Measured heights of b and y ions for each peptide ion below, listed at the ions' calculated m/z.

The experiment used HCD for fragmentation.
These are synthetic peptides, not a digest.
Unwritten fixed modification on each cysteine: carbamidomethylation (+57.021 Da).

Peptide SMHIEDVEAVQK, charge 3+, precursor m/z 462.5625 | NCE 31
147.1128 [67] y1
219.0798 [18] b2
235.1150 [9] b4++
275.1714 [52] y2
356.1387 [30] b3
357.1498 [38] b6++
374.2398 [24] y3
445.2769 [76] y4
469.2228 [28] b4
574.3195 [83] y5
598.2654 [23] b5
673.3879 [12] y6
713.2923 [100] b6
812.3607 [30] b7

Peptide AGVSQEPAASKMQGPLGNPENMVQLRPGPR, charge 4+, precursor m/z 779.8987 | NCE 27
129.0659 [1] b2
175.1190 [1] y1
228.1343 [6] b3
315.1663 [7] b4
412.2485 [1] y7++
426.2459 [2] y4
443.2249 [5] b5
465.2505 [1] y12+++
503.2648 [1] y13+++
572.2675 [11] b6
584.3244 [2] y10++
592.3176 [3] y16+++
611.3247 [1] y17+++
643.3139 [1] b13++
648.8457 [1] y11++
669.3203 [1] b7
671.8246 [1] b14++
697.3721 [11] y12++
740.3894 [2] y20+++
754.3936 [3] y13++
769.4001 [6] y21+++
776.8931 [1] b16++
782.9043 [8] y14++
793.0791 [5] y22+++
805.4037 [1] b17++
811.3945 [1] b9
816.7581 [4] y23+++
839.4463 [2] y15++
849.1091 [100] y24+++
862.4252 [1] b18++
887.9727 [11] y16++
892.1232 [18] y25+++
898.4265 [1] b10
916.4834 [20] y17++
930.1338 [5] b27+++
934.8094 [6] y26+++
963.8201 [18] y27+++
980.5127 [8] y18++
996.8429 [1] y28+++
1026.5215 [1] b11
1046.0330 [10] y19++
1110.0804 [1] y20++
1153.5964 [3] y21++
1157.5619 [1] b12
1189.1150 [1] y22++
1224.6335 [1] y23++
1273.1599 [2] y24++
1285.6205 [1] b13
1337.6813 [1] y25++
1342.6420 [1] b14

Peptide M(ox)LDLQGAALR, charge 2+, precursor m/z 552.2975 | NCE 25
175.1190 [11] y1
261.1267 [60] b2
288.2030 [10] y2
308.1823 [1] y6++
359.2401 [19] y3
364.7243 [1] y7++
376.1537 [52] b3
422.2378 [1] y8++
430.2773 [9] y4
478.7798 [1] y9++
487.2987 [90] y5
489.2378 [21] b4
615.3573 [67] y6
617.2963 [14] b5
674.3178 [2] b6
728.4413 [46] y7
745.3549 [3] b7
816.3920 [3] b8
843.4683 [100] y8
929.4761 [2] b9
956.5524 [11] y9

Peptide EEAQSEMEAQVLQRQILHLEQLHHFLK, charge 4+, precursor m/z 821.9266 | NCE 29
147.1128 [11] y1
204.1363 [3] y3++
259.0925 [33] b2
260.1969 [8] y2
330.1296 [7] b3
407.2653 [9] y3
458.1881 [4] b4
544.3242 [8] y4
545.2202 [5] b5
651.3593 [9] y10++
681.3831 [5] y5
707.9013 [5] y11++
760.7744 [5] y18+++
784.4535 [22] y19+++
827.4677 [28] y20+++
828.4727 [9] y13++
871.1478 [43] y21+++
914.1620 [39] y22+++
943.1727 [100] y23+++
985.8589 [16] y24+++
1009.5380 [25] y25+++
1051.5684 [10] y8
1052.5521 [9] y26+++
1414.7954 [6] y11

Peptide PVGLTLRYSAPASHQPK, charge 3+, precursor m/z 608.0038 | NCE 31
147.1128 [17] y1
197.1284 [23] b2
244.1656 [30] y2
254.1499 [9] b3
255.1452 [1] y4++
334.1797 [1] y6++
367.2340 [4] b4
369.2371 [1] b7++
372.2242 [3] y3
382.7061 [12] y7++
418.2247 [1] y8++
494.2847 [2] b9++
509.2831 [2] y4
529.8033 [2] b10++
596.3151 [3] y5
613.8482 [2] b12++
621.3229 [7] y11++
667.3522 [2] y6
677.8649 [6] y12++
725.8937 [2] b14++
728.3888 [12] y13++
764.4050 [9] y7
784.9308 [5] y14++
789.9230 [7] b15++
813.4415 [100] y15++
835.4421 [2] y8
862.9758 [26] y16++
1058.5994 [4] b10

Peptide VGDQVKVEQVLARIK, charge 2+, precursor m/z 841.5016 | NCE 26
147.1128 [29] y1
400.1827 [64] b4
416.2980 [15] y3
487.3351 [27] y4
499.2511 [45] b5
592.3797 [19] y10++
600.4191 [26] y5
627.3461 [26] b6
641.9139 [21] y11++
699.4875 [16] y6
705.9432 [82] y12++
711.9068 [81] b13++
726.4145 [47] b7
763.4567 [27] y13++
768.4489 [100] b14++
791.9674 [39] y14++
827.5461 [31] y7
855.4570 [27] b8
956.5887 [71] y8
1055.6571 [83] y9
1183.7521 [79] y10

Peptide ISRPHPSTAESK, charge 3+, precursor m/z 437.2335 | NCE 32
147.1128 [12] y1
201.1234 [1] b2
234.1448 [41] y2
296.1717 [10] b5++
344.6981 [3] b6++
357.2245 [16] b3
360.1821 [31] y7++
363.1874 [5] y3
388.2141 [7] b7++
428.7116 [1] y8++
434.2245 [8] y4
438.7379 [6] b8++
454.2773 [3] b4
474.2565 [8] b9++
477.2380 [1] y9++
535.2722 [18] y5
538.7778 [12] b10++
582.2938 [2] b11++
591.3362 [100] b5
598.8046 [17] y11++
622.3043 [36] y6
719.3570 [17] y7
775.4210 [1] b7
876.4686 [1] b8
947.5057 [1] b9
953.4687 [1] y9
1076.5483 [1] b10